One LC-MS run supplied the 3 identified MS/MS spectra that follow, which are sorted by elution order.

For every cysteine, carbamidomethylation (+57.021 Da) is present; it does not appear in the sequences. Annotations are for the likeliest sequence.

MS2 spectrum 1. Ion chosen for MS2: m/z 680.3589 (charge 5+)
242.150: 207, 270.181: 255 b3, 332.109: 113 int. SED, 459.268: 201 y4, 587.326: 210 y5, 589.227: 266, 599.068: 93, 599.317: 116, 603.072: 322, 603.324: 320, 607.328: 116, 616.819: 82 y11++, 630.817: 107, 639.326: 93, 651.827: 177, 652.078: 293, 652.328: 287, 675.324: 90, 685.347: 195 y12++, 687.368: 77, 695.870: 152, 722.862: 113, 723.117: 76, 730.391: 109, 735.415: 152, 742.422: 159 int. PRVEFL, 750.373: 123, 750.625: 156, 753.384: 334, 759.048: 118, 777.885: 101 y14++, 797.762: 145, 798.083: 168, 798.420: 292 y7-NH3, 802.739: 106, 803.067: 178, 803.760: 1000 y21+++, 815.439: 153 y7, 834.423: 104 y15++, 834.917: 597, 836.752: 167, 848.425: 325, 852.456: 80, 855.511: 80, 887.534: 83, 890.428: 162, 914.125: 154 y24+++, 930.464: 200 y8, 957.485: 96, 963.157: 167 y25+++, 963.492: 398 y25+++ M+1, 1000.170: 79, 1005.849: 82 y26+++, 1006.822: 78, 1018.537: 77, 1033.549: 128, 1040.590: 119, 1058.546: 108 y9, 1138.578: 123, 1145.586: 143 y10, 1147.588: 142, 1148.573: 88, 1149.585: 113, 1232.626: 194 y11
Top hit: VAVIQFSEDPRVEFLLNAHSSKDEVQNAVR, probability 99%
Chemical formula: C149H237N43O48 | Mass error: +4.6 ppm

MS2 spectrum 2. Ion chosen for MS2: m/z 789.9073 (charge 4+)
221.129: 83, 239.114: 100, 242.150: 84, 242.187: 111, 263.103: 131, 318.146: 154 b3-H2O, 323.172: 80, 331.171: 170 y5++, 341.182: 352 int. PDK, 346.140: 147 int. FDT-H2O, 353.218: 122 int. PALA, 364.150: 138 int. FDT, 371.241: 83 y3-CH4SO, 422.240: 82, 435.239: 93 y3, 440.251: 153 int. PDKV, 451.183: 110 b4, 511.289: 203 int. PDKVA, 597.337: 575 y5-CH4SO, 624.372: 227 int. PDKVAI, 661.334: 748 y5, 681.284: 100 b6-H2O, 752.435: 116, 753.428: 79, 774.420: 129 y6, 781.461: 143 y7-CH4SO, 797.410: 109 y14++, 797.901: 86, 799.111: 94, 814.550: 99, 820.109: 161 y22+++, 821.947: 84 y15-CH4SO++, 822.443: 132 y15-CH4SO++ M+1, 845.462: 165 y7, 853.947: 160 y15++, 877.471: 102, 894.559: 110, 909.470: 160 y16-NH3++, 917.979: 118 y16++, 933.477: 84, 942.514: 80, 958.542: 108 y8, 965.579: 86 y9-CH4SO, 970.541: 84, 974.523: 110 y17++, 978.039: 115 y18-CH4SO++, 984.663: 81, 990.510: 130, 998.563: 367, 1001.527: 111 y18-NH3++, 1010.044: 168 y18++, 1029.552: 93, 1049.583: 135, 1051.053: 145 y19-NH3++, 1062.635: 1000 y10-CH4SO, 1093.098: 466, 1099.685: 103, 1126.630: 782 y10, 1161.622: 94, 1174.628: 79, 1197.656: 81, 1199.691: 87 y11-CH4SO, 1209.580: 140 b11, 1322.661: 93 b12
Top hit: TSFDTFPDKVAIQLNDTHPALAIPELM(+15.99)R, probability 90%
Chemical formula: C141H222N36O44S | Mass error: +1.3 ppm

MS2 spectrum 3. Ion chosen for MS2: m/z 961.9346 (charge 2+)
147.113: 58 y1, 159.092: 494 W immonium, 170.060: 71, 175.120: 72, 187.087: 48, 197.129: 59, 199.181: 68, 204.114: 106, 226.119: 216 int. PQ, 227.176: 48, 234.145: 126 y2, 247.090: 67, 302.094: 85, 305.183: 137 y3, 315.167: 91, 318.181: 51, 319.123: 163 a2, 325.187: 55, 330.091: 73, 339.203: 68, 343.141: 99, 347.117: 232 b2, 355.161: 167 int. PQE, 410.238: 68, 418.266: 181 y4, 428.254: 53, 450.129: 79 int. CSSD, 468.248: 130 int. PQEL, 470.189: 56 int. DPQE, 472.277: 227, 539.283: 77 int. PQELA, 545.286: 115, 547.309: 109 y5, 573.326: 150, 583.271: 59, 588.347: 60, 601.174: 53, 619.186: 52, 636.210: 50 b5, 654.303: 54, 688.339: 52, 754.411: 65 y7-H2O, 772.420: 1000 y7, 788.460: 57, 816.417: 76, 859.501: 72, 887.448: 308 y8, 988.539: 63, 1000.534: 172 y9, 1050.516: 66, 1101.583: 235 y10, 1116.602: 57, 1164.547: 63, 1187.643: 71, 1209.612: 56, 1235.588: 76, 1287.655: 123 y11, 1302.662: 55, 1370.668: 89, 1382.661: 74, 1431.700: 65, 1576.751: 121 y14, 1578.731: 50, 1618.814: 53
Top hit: WCSSDWTLDPQELASK, probability 99%
Chemical formula: C84H123N21O29S | Mass error: +1.6 ppm
Further peaks fit a co-eluting peptide: LLSNLFANYAGADTPVEK, charge 2, m/z 962.00; its peaks: b2 227.176, b4 428.254, y4 472.277, y5 573.326, y8 816.417, y10 1050.516, y11 1164.547, y12 1235.588, y13 1382.661

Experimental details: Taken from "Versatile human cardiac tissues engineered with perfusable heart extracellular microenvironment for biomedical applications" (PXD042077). The sample was obtained from Sus scrofa domesticus. Decellularized porcine heart extracellular matrix (HEM) hydrogel, used as a scaffold for engineered human cardiac tissues, was profiled by bottom-up proteomics. The design tests reproducibility across production batches from one donor (A#1–A#3) and across different donor hearts (A, B, C). Sample conditions: material: decellularized heart extracellular matrix hydrogel. The proteins underwent trypsin digestion. For these measurements the instrument was Q Exactive HF and fragmentation was done by HCD.